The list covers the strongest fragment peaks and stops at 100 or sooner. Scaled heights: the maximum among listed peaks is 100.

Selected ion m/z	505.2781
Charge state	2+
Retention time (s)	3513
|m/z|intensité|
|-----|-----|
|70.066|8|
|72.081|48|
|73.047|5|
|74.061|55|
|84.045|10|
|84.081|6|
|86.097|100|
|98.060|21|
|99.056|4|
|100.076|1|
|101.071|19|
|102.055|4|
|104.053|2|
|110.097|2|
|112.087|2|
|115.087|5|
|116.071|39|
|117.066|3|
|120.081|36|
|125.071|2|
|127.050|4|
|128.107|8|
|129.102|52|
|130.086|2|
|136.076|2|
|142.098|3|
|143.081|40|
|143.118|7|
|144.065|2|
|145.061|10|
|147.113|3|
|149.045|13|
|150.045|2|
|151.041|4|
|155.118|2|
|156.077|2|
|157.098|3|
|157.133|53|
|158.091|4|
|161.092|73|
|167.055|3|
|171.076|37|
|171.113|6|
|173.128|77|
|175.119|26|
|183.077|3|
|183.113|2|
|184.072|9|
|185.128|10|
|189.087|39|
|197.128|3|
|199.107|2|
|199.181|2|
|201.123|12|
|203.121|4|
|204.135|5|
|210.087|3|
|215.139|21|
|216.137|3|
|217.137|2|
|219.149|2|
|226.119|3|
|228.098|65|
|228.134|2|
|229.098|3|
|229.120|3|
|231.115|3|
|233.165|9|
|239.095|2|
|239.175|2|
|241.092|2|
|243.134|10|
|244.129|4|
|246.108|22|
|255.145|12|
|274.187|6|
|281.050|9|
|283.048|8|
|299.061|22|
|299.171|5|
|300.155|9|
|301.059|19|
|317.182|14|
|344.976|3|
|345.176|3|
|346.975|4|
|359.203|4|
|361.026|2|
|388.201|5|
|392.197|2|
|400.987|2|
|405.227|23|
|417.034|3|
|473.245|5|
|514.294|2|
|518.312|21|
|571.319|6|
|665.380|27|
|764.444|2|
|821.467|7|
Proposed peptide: TSGVFIMVR
Reliability: 99%
Next best: n/a
Modified residues: none
Bond coverage: 7 of 8
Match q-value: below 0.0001
From protein: Phosphate acetyltransferase (pta, A0A0B6AW92)
Protein positions: 149-157
Organism: Priestia megaterium
Explained peaks: 86.097 L/I immonium | 161.092 a2 | 228.098 b3-H2O | 74.061 a1 | 129.102 internal-GV-CO | 72.081 V immonium | 189.087 b2 | 171.076 b2-H2O | 120.081 F immonium | 665.380 y5 | 175.119 y1 | 405.227 y3 | 246.108 b3 | 518.312 y4 | 317.182 a4 | 145.061 internal-SG | 821.467 y7 | 274.187 y2 | 388.201 y3-NH3 | 127.050 internal-SG-H2O | 203.121 internal-MV-CO | 158.091 y1-NH3 | 244.129 internal-SGV | 231.115 internal-MV | 117.066 internal-SG-CO | 345.176 b4 | 226.119 internal-SGV-H2O | 157.098 internal-GV | 392.197 internal-FIM | 112.087 R-NH3 immonium | 104.053 M immonium | 764.444 y6

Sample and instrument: Sampled organism(s): Priestia megaterium NBRC 15308 = ATCC 14581. Sample conditions: strain: NBRC 15308 (ATCC 14581). Proteolytic enzyme: trypsin. The instrument in this experiment was Q Exactive.